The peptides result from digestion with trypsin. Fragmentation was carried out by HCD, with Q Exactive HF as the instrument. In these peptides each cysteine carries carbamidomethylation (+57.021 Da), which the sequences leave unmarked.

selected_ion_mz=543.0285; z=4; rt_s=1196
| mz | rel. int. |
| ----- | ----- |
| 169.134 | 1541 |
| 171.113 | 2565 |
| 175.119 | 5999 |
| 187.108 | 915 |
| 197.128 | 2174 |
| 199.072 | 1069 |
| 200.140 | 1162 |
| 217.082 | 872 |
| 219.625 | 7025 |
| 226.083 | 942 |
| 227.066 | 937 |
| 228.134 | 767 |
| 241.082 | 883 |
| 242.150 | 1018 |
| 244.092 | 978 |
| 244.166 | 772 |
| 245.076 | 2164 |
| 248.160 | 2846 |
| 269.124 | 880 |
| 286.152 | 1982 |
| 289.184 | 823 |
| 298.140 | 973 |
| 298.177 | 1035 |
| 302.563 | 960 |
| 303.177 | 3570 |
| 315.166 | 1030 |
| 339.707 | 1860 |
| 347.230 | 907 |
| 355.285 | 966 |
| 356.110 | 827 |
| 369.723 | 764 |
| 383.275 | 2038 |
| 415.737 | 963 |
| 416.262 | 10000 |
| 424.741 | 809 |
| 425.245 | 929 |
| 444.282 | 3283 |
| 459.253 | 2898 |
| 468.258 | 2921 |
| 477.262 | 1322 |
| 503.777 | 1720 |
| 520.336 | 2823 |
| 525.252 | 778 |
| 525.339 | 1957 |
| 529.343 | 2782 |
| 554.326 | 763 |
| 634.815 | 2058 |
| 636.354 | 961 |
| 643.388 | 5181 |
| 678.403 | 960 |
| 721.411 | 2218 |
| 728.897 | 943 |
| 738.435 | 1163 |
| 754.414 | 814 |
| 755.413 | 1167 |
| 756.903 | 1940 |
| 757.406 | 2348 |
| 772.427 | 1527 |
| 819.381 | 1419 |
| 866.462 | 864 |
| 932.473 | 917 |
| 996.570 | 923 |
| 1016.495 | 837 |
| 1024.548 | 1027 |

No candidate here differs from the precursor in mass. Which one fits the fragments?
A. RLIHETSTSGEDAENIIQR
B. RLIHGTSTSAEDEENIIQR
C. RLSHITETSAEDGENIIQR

The answer is RLIHGTSTSAEDEENIIQR, option B.

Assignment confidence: 99%
Peak annotations: 175.119 y1 | 200.140 internal NI-CO | 217.082 internal ED-CO | 226.083 internal EN-H2O | 227.066 internal ED-H2O | 228.134 internal NI | 242.150 internal IQ | 244.092 internal EN | 245.076 internal ED | 286.152 y2-NH3 | 289.184 b5++ | 303.177 y2 | 339.707 b6++ | 355.285 a3 | 383.275 b3 | 416.262 y3 | 424.741 b8-H2O++ | 468.258 b9-H2O++ | 477.262 b9++ | 503.777 b10-H2O++ | 520.336 b4 | 529.343 y4 | 634.815 b12++ | 643.388 y5 | 678.403 b6 | 754.414 y6-H2O | 755.413 y6-NH3 | 772.427 y6 | 1016.495 y8 | 1024.548 b10